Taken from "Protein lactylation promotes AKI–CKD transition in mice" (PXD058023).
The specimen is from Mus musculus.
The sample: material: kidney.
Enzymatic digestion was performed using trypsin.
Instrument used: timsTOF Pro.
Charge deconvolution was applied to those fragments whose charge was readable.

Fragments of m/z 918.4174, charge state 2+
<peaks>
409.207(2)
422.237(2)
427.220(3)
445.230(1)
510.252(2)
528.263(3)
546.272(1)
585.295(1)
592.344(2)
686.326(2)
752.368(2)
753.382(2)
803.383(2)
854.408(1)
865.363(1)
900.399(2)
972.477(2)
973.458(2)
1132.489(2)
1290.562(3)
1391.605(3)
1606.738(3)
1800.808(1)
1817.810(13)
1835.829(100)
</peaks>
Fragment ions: {"y3": 422.237, "y5": 592.344, "y6": 752.368, "y8": 972.477, "y9": 1132.489, "y11": 1290.562, "y12": 1391.605, "y13^2": 803.383, "b3": 445.230, "b4": 546.272, "b3-H2O": 427.220, "b4-H2O": 528.263, "b5-H2O": 585.295, "b6-H2O": 686.326, "prec": 1835.829}
Best candidate: ETK(+86.04)TGTC(+57.02)GYC(+57.02)GLQFK [fairly confident]
Modified residues: hydroxyisobutyrylation on K3, carbamidomethylation on C7 and carbamidomethylation on C10 | Chemical formula: C78H122N20O27S2 | Calculated monoisotopic mass: 1834.8230 Da | Bonds covered: 8 of 14 | Protein's organism: Mus musculus